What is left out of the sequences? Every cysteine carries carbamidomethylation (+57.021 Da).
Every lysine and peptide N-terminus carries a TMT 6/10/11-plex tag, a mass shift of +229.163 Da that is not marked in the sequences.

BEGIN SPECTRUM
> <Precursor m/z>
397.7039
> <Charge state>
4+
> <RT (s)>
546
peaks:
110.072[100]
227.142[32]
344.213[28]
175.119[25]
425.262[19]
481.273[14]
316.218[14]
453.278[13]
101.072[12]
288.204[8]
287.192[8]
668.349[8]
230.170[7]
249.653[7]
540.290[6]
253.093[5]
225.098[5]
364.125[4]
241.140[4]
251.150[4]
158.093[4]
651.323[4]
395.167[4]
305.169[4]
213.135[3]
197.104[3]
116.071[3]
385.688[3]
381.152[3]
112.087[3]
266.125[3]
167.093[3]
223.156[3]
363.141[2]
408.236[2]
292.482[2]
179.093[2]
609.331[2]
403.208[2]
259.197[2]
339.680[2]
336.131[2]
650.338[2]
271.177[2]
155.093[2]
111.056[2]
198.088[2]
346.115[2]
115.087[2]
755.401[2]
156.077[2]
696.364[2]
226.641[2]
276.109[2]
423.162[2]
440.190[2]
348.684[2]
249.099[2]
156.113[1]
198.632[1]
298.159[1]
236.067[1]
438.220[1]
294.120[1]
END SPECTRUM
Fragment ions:
y1 +R	175.119
y2 +L	288.204
y3 +H	425.262
y3^2	213.135
y4 +D	540.290
y5 +Q	668.349
y6^2 +H	403.208
b1 +G	287.192
b2 +G	344.213
b3 +H	481.273
b3^2	241.140
b4 +Q	609.331
b4^2	305.169
b5 +S	696.364
b5^2	348.684
y1-17	158.093
y2-17	271.177
y3-17	408.236
y5-18	650.338
y5-17	651.323
b5-18^2	339.680
a1	259.197
a2	316.218
a3	453.278
int SH-28	197.104
int HL-28	223.156
int SH	225.098
int HL	251.150
int DH	253.093
int HQ	266.125
int HQD	381.152
int HQSS	440.190
immonium Q	101.072
immonium H	110.072
immonium R-17	112.087
intact tag	230.170
Peptide call: GGHQSSHQDHLR
Estimated probability: 0.99
Modified residues: only the fixed ones | Formula: C62[13C]4H103N24[15N]O21 | Monoisotopic mass: 1586.7865 Da | Mass error: +0.0 ppm | Bonds covered: 11 of 11 | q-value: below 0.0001 | Species: Mus musculus

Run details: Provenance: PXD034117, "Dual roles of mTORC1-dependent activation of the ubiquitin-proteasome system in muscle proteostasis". The sample material stems from Mus musculus. Experimental condition: material: skeletal muscle. The protease used was trypsin. Mass spectrometer used: Q Exactive HF.